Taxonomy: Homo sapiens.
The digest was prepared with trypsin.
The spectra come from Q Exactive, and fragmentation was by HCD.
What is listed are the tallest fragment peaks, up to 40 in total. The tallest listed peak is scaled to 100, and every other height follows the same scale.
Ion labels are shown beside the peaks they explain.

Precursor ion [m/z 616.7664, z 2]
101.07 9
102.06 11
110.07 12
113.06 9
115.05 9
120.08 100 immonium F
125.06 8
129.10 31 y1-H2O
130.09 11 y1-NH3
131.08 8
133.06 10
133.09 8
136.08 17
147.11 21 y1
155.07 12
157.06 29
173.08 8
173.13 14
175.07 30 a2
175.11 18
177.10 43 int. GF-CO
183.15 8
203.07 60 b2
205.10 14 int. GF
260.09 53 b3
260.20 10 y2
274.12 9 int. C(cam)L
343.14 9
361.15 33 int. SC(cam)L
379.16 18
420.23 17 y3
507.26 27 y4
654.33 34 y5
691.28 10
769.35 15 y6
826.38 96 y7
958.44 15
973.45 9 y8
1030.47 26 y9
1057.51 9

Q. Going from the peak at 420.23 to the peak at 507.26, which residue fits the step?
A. That is a gap of 87.03, so it matches serine (S) (residue mass 87.03).

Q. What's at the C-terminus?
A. That is lysine (K).

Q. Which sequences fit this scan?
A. SDGFGDFSC(cam)LK (almost certain)